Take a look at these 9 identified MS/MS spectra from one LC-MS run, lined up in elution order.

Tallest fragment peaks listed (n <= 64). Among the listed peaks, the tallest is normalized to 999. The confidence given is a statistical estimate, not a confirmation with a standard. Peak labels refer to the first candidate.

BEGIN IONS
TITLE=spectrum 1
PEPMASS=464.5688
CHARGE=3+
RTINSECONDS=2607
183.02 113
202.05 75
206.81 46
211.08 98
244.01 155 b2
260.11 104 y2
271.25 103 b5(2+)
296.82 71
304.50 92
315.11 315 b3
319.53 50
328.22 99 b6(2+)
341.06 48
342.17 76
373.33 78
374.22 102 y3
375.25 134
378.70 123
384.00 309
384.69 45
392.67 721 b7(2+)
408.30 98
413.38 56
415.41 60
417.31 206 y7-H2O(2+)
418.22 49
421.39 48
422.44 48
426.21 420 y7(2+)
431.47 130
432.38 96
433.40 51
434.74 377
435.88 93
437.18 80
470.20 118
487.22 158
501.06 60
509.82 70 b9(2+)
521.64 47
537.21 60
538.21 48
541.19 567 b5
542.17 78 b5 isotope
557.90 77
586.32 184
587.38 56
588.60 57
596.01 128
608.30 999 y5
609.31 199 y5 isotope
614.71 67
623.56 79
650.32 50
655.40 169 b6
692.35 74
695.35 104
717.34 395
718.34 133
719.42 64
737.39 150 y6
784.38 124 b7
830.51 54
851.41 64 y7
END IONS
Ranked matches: {"RSAPENEFSNLK": 0.99}

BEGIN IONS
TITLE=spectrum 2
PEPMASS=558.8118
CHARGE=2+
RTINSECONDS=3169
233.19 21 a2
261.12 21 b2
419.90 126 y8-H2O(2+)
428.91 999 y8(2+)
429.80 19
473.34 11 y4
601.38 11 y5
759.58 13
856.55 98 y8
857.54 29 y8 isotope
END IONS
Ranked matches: {"FLPGTQLNAR": 0.90}

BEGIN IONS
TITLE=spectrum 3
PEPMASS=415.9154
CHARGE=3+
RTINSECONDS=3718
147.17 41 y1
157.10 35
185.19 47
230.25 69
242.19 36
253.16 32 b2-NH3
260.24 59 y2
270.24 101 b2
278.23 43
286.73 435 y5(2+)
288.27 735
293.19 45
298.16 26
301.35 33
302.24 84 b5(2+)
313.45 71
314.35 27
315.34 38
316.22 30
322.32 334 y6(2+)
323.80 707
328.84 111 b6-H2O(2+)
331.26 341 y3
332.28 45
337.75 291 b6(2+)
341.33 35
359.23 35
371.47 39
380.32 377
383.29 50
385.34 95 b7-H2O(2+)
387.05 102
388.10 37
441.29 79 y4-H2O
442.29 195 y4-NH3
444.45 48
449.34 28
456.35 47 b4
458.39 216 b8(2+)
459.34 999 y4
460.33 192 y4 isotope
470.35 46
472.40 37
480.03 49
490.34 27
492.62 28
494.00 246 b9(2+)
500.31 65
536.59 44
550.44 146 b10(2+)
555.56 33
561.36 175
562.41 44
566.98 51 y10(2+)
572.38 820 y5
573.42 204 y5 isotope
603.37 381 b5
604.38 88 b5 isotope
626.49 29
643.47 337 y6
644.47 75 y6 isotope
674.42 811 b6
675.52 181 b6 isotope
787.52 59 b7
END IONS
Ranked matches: {"IREGFALQALK": 0.99}

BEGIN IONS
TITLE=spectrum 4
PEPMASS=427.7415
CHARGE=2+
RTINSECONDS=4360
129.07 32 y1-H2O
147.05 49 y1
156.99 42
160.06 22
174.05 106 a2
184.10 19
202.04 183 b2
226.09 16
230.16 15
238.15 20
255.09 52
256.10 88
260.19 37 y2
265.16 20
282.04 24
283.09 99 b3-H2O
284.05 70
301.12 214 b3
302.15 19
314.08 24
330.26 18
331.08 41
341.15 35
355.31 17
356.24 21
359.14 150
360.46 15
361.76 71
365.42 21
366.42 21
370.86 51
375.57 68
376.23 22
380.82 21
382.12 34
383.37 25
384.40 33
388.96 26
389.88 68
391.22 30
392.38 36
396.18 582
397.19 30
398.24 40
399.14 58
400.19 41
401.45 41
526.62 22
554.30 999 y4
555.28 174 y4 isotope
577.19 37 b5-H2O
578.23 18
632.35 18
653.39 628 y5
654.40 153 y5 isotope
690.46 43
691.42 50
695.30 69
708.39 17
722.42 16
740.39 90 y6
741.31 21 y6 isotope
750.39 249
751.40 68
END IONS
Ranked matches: {"NSVFFLK": 0.99}

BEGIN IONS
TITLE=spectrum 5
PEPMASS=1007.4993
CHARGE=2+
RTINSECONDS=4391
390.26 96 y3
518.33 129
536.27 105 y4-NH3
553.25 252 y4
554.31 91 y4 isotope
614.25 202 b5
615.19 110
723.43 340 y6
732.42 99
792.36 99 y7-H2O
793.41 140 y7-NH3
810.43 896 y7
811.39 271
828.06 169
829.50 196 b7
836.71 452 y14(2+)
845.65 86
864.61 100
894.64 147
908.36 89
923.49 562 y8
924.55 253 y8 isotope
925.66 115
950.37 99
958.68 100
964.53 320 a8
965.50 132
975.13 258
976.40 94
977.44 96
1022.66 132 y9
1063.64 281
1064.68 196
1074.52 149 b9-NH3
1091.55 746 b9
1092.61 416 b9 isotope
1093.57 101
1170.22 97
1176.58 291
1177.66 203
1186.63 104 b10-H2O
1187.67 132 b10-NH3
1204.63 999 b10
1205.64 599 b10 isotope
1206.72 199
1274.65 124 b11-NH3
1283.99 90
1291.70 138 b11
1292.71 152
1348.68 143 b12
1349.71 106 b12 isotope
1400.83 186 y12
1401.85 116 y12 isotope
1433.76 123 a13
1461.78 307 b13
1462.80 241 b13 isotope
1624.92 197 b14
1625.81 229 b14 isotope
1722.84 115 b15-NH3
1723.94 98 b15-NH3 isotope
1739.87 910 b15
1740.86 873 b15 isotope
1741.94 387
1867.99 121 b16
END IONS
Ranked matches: {"NLDRDTNYVISGLYDQK": 0.99}

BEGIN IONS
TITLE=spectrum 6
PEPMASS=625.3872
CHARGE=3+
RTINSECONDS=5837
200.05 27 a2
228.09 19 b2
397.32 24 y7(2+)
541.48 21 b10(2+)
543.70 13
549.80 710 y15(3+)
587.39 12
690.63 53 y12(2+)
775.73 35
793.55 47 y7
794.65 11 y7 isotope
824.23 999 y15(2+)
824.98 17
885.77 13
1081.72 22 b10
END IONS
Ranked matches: {"NLPGISTERIPLLPILK": 0.90}

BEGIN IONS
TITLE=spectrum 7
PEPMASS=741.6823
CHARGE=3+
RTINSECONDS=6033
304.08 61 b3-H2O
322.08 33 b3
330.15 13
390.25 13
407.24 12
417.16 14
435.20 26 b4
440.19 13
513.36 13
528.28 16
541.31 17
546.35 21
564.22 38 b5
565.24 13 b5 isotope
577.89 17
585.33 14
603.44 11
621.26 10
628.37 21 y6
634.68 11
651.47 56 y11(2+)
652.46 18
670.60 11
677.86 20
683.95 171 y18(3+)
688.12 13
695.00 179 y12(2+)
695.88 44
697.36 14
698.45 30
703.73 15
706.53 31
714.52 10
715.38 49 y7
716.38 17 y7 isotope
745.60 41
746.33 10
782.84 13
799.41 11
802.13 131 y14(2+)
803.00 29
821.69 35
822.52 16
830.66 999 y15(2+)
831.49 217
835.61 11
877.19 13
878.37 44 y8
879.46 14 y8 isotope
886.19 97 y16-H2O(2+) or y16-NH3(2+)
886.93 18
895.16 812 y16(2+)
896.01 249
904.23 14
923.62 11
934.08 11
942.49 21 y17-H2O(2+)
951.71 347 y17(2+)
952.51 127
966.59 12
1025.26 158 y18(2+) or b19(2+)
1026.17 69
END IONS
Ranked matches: {"SSFLEGLTSFEFYSSTHGAR": 0.99}

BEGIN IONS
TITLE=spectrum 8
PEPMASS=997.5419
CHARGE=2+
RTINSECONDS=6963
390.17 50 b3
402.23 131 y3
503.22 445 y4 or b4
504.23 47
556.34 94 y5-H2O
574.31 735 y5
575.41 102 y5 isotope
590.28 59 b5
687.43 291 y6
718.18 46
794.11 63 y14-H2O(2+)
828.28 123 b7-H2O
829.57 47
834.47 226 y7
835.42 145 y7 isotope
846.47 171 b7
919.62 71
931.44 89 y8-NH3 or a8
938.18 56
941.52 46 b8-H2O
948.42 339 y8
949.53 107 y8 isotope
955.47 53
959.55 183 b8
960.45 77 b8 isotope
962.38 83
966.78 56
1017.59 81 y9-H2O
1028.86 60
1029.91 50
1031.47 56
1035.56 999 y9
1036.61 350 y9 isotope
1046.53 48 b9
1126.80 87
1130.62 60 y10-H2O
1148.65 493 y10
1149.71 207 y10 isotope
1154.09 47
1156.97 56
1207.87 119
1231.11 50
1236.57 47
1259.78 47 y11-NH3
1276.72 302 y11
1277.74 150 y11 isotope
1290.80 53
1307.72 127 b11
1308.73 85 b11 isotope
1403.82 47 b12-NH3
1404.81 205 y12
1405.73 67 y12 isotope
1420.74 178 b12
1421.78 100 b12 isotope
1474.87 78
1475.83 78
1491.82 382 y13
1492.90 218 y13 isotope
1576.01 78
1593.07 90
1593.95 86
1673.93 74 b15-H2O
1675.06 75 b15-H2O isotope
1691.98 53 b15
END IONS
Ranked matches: {"FEILSQQISNFIATVQR": 0.99}

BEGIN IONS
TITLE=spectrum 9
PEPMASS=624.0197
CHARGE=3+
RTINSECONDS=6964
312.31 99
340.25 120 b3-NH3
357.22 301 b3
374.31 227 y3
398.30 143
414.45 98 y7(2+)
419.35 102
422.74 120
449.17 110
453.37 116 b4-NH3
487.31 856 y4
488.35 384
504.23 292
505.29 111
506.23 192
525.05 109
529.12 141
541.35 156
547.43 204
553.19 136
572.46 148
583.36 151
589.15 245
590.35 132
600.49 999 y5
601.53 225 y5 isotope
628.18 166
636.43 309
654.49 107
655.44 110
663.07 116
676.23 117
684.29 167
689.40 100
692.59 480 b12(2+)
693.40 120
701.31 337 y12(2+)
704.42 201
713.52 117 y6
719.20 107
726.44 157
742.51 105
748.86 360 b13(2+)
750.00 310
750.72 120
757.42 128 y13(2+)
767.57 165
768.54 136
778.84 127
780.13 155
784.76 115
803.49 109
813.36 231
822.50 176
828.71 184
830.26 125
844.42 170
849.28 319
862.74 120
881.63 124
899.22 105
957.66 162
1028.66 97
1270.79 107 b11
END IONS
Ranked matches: {"INEIFPELSNLILQAR": 0.90}

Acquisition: Organisms in this study: Mesomycoplasma hyopneumoniae 232 and Mycoplasma feriruminatoris. Sample details: strain: 232; material: cells; medium: Hayflick medium without glucose with 0.5% sodium pyruvate; time: 48 h growth. The enzyme used for digestion was trypsin. The spectra come from LTQ Orbitrap Velos, and fragmentation was by CID. MS2 resolution: low (0.5 m/z tolerance).